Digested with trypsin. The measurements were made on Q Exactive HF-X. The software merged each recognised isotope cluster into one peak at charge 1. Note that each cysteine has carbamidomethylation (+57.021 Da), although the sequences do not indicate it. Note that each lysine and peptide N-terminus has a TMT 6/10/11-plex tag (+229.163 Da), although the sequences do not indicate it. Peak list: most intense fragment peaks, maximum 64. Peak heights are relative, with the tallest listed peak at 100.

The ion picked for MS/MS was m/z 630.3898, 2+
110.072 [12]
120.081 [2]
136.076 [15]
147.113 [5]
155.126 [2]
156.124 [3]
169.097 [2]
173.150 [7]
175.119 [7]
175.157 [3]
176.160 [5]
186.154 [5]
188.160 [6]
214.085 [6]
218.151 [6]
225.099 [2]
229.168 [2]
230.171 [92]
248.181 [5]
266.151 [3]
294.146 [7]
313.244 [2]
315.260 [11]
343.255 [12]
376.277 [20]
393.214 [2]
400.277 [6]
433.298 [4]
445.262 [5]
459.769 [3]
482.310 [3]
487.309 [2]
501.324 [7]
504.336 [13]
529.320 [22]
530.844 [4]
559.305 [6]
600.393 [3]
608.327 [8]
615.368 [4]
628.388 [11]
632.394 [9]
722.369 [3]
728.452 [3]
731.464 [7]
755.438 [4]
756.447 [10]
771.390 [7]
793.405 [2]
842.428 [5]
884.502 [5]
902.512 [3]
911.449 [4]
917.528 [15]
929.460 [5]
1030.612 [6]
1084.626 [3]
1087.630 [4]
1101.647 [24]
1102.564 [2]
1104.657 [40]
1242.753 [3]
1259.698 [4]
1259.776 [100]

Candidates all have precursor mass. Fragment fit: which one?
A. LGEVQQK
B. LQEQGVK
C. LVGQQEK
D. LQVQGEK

A, that is, LGEVQQK.

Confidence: high, 99%
Fragment assignments: 230.171 [cleaved tag] | 315.260 [a1] | 343.255 [b1] | 376.277 [y1] | 400.277 [b2] | 487.309 [y2-NH3] | 501.324 [a3] | 504.336 [y2] | 529.320 [b3] | 600.393 [a4] | 615.368 [y3-NH3] | 628.388 [b4] | 632.394 [y3] | 728.452 [a5] | 731.464 [y4] | 756.447 [b5] | 884.502 [b6] | 917.528 [y6] | 1259.776 [p]